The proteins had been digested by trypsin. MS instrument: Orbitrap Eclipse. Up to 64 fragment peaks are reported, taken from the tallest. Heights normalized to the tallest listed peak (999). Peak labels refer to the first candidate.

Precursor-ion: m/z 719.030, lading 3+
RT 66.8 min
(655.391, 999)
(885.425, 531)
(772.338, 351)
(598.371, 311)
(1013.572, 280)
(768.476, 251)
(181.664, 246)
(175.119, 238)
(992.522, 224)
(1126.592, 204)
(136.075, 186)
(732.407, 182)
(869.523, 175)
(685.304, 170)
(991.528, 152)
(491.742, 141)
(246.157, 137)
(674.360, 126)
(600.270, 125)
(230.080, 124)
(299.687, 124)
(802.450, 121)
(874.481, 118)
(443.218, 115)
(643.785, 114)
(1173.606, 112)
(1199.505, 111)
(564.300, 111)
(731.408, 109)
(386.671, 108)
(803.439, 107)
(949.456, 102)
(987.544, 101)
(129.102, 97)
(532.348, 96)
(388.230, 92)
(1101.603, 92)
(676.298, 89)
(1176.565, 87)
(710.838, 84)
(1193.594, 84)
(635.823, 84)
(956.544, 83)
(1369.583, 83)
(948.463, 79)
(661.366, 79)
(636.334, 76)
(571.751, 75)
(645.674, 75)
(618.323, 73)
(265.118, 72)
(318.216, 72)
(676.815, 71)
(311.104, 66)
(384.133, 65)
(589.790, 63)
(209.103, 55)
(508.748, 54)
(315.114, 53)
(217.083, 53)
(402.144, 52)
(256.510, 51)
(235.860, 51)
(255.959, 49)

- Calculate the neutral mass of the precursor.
  (m/z − 1.00728) × 3 = 2154.068 Da.

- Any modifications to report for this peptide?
  Yes (carbamidomethylation on C9).

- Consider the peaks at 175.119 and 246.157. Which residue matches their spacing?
  The gap comes to 71.038. The residue that fits is alanine (A), residue mass 71.037.

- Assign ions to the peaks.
  655.39 is y7, 885.43 is b7, 772.34 is b6, 598.37 is y6, 1013.57 is y11, 768.48 is y8, 175.12 is y1, 136.08 is imm. Y, 869.52 is y9, 685.30 is b12-H2O 2+, 491.74 is b8 2+, 246.16 is y2, 600.27 is b10 2+, 299.69 is y6 2+, 443.22 is b7 2+, 643.79 is b11 2+, 1173.61 is y12, 386.67 is b6 2+, 388.23 is y4, 635.82 is y13 2+, 956.54 is y10, 1369.58 is b12-H2O, 571.75 is b9 2+, 265.12 is a2, 315.11 is int(PC[+57.0215]G), 402.14 is int(PC[+57.0215]GS)

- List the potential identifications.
  YEHRADLPC[+57.0215]GSTIGPLAAAR (0.99)

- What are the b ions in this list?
  b6, b7, b8, b9, b10 and b11.

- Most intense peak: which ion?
  The annotation at m/z 655.391 is y7, which stands for the last 7 residues (GPLAAAR), charge 1+.